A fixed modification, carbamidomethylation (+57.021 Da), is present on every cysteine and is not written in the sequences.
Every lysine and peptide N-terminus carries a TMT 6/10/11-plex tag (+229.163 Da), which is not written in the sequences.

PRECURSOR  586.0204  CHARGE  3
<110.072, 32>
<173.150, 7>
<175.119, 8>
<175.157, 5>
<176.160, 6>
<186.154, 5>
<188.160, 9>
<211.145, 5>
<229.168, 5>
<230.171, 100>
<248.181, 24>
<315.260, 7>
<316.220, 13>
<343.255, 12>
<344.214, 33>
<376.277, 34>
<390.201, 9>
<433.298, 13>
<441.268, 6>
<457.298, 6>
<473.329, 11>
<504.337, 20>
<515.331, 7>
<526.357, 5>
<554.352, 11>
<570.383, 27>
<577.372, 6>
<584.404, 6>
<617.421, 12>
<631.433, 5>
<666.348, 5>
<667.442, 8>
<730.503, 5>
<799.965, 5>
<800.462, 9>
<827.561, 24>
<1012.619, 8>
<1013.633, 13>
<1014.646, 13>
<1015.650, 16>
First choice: CIYYKPPK
How sure: 0.99
Runners-up: none found
Share of listed intensity explained: 34% | Backbone bonds with an ion: 5 of 7 | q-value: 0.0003 | Protein: Leukocyte-associated immunoglobulin-like receptor 1 (LAIR1, Q6GTX8) | Position in protein: 101-108 | Neutral mass: 1755.039 Da
Annotated peaks:
230.17	tag ion
376.28	y1
390.20	b1
473.33	y2
570.38	y3
666.35	b3
Probably co-isolated: NPLIAGK, 2+, precursor 585.89. Ions: y2 433.30, b2 441.27, y3 504.34, b3 554.35, y4 617.42, y5 730.50, y6 827.56

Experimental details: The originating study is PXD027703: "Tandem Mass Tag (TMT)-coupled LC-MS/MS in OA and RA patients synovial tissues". Species: Homo sapiens. Sample details: run type: fraction series; material: synovial tissue; mixed groups: rheumatoid arthritis pools and osteoarthritis pools; extract: high pH reversed-phase peptide fraction. Peptides were produced with trypsin as the protease. Instrument: Q Exactive (fragmentation by HCD).